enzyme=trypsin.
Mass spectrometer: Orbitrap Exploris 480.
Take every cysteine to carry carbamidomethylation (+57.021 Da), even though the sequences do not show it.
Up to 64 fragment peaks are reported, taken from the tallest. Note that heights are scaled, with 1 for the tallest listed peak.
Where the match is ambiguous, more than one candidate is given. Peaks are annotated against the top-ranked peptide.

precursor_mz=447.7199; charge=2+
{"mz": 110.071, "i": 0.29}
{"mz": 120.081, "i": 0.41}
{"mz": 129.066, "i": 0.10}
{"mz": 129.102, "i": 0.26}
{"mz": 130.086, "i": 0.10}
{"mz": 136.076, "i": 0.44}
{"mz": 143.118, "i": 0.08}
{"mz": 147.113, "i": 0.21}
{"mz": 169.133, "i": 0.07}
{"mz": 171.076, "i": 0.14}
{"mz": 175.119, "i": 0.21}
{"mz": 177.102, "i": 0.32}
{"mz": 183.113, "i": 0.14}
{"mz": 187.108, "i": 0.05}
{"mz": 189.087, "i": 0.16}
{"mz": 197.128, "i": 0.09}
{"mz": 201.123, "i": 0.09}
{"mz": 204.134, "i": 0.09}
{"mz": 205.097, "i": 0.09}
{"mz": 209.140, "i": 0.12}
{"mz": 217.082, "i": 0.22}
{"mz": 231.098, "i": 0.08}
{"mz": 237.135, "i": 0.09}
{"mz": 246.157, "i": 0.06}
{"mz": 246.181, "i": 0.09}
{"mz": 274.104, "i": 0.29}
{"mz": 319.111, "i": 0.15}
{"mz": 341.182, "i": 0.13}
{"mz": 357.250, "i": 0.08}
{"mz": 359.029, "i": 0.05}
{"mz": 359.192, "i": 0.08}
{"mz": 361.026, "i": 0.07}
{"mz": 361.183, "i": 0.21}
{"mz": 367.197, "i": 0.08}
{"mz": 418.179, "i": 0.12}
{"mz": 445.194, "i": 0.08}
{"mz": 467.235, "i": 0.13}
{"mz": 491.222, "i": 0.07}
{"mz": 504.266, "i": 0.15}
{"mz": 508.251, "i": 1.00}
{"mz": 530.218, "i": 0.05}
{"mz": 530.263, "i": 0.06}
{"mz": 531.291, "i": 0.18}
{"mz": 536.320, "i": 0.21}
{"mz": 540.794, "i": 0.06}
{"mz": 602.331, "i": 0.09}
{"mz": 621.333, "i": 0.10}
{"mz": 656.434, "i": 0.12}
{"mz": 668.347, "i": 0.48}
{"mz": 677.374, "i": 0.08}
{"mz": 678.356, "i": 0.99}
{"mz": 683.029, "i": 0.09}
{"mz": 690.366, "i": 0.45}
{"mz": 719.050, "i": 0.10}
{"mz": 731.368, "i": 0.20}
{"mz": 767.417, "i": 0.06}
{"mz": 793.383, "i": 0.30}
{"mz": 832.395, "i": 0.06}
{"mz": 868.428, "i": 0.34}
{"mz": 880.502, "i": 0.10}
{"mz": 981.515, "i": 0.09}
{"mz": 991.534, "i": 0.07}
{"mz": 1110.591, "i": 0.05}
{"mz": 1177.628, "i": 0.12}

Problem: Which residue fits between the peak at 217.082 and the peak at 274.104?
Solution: Gap of 57.022 observed, consistent with residue mass 57.021 for glycine (G).

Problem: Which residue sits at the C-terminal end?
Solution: Arginine [R].

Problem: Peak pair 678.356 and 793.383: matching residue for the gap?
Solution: They sit 115.027 apart, and that matches aspartate (D) (residue mass 115.027).

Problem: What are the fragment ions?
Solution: {"y(1) +R": 175.119, "y(3) +GE": 361.183, "y(4) +F": 508.251, "y(5) +I": 621.333, "y(6) +G": 678.356, "y(7) +D": 793.383, "b(2) +TD": 217.082, "b(3) +G": 274.104, "y(4)-NH3": 491.222, "a(2)": 189.087, "immonium F": 120.081}

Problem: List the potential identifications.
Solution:
  TDGIFGER, high, 99%
Probably mixed in: EVTELVHGVEAR, charge 3, m/z 446.91; its peaks: y(2) 246.157, y(5) 531.291, y(6) 668.347, y(7) 767.417, y(8) 880.502, y(10) 1110.591